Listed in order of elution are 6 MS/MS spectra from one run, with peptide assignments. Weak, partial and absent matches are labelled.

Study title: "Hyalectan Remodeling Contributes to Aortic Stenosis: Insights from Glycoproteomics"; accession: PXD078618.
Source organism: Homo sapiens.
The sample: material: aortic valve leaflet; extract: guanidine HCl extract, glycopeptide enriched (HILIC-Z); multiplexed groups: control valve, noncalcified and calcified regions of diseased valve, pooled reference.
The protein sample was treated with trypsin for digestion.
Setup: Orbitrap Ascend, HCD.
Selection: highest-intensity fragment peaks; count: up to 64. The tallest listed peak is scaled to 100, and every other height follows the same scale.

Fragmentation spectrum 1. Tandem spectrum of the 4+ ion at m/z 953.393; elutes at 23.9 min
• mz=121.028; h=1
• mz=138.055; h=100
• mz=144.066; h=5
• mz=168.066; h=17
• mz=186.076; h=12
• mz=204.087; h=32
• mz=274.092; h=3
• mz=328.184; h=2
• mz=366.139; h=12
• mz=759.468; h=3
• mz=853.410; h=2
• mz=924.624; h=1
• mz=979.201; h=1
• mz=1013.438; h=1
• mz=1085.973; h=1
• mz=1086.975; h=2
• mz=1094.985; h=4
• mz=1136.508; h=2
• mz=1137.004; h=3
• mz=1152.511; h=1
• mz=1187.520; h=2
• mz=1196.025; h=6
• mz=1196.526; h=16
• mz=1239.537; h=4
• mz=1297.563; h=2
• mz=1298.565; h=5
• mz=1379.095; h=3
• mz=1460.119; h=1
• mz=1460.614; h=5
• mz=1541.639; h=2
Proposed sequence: (+304.21)-GPN(+1622.58)C(+57.02)SEPEC(+57.02)PGNC(+57.02)HLR
Estimated confidence: high, 90%
Alternative assignments: none
Mods: a TMTpro tag on the N-terminus, an N-glycan of composition HexNAc4Hex5 on N3, carbamidomethylation on C4, carbamidomethylation on C9 and carbamidomethylation on C13; Calculated mass: 3809.5396 Da; Species: Homo sapiens; Order taken from the database: G1-E6, P7-E8, P10-R16
Fragment assignments: 853.410 = y(7); 1013.438 = y(8); 1239.537 = y(10); 138.055 = oxonium HexNAc fragment; 144.066 = oxonium HexNAc fragment; 168.066 = oxonium HexNAc-2H2O; 186.076 = oxonium HexNAc-H2O; 204.087 = oxonium HexNAc; 366.139 = oxonium HexHexNAc; 1196.025 = Y1^2; 1297.563 = Y2^2; 1196.526 = Y1^2+i

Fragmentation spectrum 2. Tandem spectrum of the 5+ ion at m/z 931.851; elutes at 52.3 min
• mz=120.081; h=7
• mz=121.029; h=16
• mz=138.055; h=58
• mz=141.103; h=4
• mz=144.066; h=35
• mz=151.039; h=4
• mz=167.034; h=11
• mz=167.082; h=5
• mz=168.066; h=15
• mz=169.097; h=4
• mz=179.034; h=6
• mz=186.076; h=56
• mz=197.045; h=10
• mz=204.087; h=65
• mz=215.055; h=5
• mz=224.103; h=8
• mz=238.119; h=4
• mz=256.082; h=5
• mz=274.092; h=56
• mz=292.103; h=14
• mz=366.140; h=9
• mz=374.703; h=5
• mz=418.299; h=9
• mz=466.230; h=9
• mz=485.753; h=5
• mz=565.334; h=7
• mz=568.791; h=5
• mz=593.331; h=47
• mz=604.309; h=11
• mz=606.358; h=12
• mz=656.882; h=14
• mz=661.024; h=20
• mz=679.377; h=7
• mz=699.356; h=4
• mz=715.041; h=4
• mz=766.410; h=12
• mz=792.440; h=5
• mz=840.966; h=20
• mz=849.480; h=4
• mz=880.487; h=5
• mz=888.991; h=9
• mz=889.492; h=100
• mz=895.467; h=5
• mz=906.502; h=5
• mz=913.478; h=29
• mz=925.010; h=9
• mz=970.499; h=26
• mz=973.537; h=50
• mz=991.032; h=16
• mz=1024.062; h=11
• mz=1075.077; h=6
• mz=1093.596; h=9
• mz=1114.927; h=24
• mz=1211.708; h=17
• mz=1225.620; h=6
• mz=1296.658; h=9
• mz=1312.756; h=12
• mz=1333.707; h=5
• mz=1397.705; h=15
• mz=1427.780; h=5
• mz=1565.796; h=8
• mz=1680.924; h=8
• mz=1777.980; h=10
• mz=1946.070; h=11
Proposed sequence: (+304.21)-IM(+15.99)NSFGPSAATPAPPGVDTPPPSRPEK(+304.21) + O-linked sugar of composition HexNAc2Hex2NeuAc2 (+1312.455 Da) (site open)
Estimated confidence: high, 90%
Alternative assignments: none
Fragment assignments: 1211.708 = y(8); 606.358 = y(8)^2; 1312.756 = y(9); 656.882 = y(9)^2; 1427.780 = y(10); 792.440 = y(12)^2; 1680.924 = y(13); 840.966 = y(13)^2; 1777.980 = y(14); 889.492 = y(14)^2; 593.331 = y(14)^3; 925.010 = y(15)^2; 1946.070 = y(16); 973.537 = y(16)^2; 1024.062 = y(17)^2; 418.299 = b(1); 565.334 = b(2); 679.377 = b(3); 766.410 = b(4); 913.478 = b(5); 970.499 = b(6); 1225.620 = b(9); 1296.658 = b(10); 1397.705 = b(11); 1565.796 = b(13); 880.487 = y(14)-H2O^2; 849.480 = b(5)-CH4SO; 895.467 = b(5)-H2O; 906.502 = b(6)-CH4SO; 1333.707 = b(11)-CH4SO; 138.055 = oxonium HexNAc fragment; 144.066 = oxonium HexNAc fragment; 168.066 = oxonium HexNAc-2H2O; 186.076 = oxonium HexNAc-H2O; 204.087 = oxonium HexNAc; 274.092 = oxonium NeuAc-H2O; 292.103 = oxonium NeuAc; 366.140 = oxonium HexHexNAc; 1114.927 = Y0^3; 141.103 = int PA-CO; 169.097 = int PA; 466.230 = int PPGVD; 120.081 = imm. F

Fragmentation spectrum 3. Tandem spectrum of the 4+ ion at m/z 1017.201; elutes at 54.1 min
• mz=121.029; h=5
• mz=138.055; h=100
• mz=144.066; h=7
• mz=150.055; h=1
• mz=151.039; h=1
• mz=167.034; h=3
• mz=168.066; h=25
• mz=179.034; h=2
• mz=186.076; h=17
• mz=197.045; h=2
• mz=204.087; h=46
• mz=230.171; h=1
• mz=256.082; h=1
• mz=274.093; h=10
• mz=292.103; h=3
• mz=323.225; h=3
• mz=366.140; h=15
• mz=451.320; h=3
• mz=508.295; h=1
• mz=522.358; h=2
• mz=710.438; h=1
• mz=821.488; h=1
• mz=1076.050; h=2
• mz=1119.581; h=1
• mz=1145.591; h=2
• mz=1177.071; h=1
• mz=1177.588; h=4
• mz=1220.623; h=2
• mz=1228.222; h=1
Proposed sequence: (+304.21)-YDFN(+1913.68)SSM(+15.99)LYSTAK(+304.21) isolated at M+1
Estimated confidence: high, 90%
Alternative assignments: none
Mods: a TMTpro tag on the N-terminus, an N-glycan of composition HexNAc4Hex5NeuAc1 on N4, oxidation on M7 and a TMTpro tag on K13; Calculated mass: 4063.7621 Da; Species: Homo sapiens; Order taken from the database: Y1-Y9, S10-T11
Fragment assignments: 451.320 = y(1); 522.358 = y(2); 710.438 = y(4); 138.055 = oxonium HexNAc fragment; 144.066 = oxonium HexNAc fragment; 168.066 = oxonium HexNAc-2H2O; 186.076 = oxonium HexNAc-H2O; 204.087 = oxonium HexNAc; 274.093 = oxonium NeuAc-H2O; 292.103 = oxonium NeuAc; 366.140 = oxonium HexHexNAc; 1076.050 = Y0^2; 1177.588 = Y1^2

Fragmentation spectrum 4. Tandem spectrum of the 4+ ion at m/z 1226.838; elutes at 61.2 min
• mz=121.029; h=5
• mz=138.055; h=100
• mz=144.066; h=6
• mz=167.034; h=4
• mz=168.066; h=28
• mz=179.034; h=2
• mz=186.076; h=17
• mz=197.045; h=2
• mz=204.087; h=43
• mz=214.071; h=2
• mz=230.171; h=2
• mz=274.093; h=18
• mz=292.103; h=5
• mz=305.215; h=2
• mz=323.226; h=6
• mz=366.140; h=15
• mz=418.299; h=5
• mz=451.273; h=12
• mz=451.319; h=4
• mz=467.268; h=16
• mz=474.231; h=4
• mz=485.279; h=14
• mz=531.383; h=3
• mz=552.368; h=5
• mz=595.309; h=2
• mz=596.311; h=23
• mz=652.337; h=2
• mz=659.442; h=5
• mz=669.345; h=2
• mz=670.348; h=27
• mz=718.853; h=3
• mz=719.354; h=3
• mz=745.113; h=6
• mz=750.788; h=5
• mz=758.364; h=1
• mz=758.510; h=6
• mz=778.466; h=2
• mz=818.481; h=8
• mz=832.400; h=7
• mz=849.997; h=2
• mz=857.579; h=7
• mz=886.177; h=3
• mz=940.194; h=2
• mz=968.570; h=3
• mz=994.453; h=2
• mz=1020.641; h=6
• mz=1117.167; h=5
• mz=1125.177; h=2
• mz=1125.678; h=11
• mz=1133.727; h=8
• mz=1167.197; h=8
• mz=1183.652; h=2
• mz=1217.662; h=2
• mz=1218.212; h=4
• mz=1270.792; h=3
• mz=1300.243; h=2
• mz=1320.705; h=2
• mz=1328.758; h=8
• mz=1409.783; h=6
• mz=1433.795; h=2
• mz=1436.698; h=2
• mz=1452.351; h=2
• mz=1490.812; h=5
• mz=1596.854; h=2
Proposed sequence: (+304.21)-LLQVVYLHSNNITK(+304.21) plus an N-glycan near 2653 Da; its composition is open, taking the precursor as the M+1 isotope peak
Estimated confidence: high, 90%
Alternative assignments: none
Fragment assignments: 451.319 = y(1); 552.368 = y(2); 418.299 = b(1); 531.383 = b(2); 659.442 = b(3); 758.510 = b(4); 857.579 = b(5); 1020.641 = b(6); 1133.727 = b(7); 1270.792 = b(8); 849.997 = b(12)^2; 138.055 = oxonium HexNAc fragment; 144.066 = oxonium HexNAc fragment; 168.066 = oxonium HexNAc-2H2O; 186.076 = oxonium HexNAc-H2O; 204.087 = oxonium HexNAc; 274.093 = oxonium NeuAc-H2O; 292.103 = oxonium NeuAc; 366.140 = oxonium HexHexNAc; 750.788 = Y0^3; 818.481 = Y1^3; 886.177 = Y2^3; 940.194 = Y3^3; 1125.678 = Y0^2; 1300.243 = Y1+Fuc^2; 1328.758 = Y2^2; 1409.783 = Y3^2; 1490.812 = Y4^2; 305.215 = intact tag

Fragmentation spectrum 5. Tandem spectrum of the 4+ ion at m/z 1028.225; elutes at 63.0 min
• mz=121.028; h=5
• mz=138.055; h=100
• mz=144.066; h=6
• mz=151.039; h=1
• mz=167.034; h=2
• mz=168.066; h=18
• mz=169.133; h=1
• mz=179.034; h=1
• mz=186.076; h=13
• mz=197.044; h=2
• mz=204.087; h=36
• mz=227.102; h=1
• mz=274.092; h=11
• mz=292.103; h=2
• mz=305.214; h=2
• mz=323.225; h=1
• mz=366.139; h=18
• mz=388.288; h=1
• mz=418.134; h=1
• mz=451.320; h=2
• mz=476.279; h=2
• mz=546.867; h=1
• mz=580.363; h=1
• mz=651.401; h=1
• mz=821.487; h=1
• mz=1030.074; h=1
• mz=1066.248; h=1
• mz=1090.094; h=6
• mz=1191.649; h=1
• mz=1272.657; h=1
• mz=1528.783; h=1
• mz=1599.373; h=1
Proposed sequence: (+304.21)-NMTLFSDLVAEK(+304.21), glycosylated (about 2134 Da of glycan, composition uncertain)
Estimated confidence: high, 90%
Alternative assignments: none
Fragment assignments: 451.320 = y(1); 580.363 = y(2); 651.401 = y(3); 138.055 = oxonium HexNAc fragment; 144.066 = oxonium HexNAc fragment; 168.066 = oxonium HexNAc-2H2O; 186.076 = oxonium HexNAc-H2O; 204.087 = oxonium HexNAc; 366.139 = oxonium HexHexNAc; 1090.094 = Y1^2; 1191.649 = Y2^2; 1272.657 = Y3^2; 305.214 = intact tag

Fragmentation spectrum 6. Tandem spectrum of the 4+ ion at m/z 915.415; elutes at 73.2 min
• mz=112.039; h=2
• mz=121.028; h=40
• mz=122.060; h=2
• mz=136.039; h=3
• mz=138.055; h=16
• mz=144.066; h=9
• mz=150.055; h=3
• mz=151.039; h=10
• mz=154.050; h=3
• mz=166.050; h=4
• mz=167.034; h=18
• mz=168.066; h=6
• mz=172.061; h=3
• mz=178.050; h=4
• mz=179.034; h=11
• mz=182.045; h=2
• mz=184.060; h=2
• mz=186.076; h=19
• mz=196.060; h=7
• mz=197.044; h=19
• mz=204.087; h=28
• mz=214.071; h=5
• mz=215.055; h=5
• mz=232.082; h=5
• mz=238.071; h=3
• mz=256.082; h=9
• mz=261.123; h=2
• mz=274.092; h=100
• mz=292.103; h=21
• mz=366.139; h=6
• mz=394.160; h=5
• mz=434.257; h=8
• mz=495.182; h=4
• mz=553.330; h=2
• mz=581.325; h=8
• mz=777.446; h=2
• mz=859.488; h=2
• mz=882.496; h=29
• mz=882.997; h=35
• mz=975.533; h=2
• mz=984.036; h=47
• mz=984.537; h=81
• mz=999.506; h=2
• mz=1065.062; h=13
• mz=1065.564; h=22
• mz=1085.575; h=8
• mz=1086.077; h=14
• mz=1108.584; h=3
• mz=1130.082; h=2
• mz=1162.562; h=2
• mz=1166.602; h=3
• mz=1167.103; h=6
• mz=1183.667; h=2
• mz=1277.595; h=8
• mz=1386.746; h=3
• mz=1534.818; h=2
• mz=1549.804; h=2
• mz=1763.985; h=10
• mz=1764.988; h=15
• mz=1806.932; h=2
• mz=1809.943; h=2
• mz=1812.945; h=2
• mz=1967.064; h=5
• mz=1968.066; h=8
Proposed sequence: no reliable match